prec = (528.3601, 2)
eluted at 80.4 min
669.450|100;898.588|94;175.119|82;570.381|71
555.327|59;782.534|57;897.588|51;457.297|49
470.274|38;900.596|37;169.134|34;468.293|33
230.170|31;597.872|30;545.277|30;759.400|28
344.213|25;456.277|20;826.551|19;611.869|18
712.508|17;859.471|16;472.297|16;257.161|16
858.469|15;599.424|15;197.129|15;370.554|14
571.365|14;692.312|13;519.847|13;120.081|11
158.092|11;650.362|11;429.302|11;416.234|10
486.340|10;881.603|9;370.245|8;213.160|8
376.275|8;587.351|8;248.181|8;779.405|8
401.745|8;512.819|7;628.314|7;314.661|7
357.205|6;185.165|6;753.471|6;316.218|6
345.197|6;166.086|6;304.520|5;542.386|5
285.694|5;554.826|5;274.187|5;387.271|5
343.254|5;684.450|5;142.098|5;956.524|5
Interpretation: [+229.1629]-NLIVLVR 0.99
Modifications: a TMT 6/10/11-plex tag on the N-terminus
Formula: C46[13C]4H91N12[15N]O11
Monoisotopic mass: 1054.7066 Da
Share of listed intensity explained: 42%
Cleavages seen: 6 of 6
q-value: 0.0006
Source protein: GXIVsPLA2, isoform A (GXIVsPLA2, Q9VUV6)
Protein positions: 48-54
Species: Drosophila melanogaster
Assigned peaks: y1 (175.119) | y2 (274.187) | y3 (387.271) | y4 (486.340) | y5 (599.424) | y6 (712.508) | b1 (344.213) | b2 (457.297) | b3 (570.381) | b4 (669.450) | b5 (782.534) | b6 (881.603) | y1-17 (158.092) | y2-17 (257.161) | y3-17 (370.245) | a1 (316.218) | a2 (429.302) | a3 (542.386) | prec-17^2 (519.847) | cleaved tag (230.170)

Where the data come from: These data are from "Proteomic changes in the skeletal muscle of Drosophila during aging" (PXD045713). The sample derives from Drosophila melanogaster. Sample conditions: run type: fraction series; strain: w1118; material: thorax (skeletal muscle), male; mixed conditions: age 1 week and 8 weeks; fraction: 14. Cleaved with trypsin. Spectra were recorded on Orbitrap Fusion using HCD fragmentation.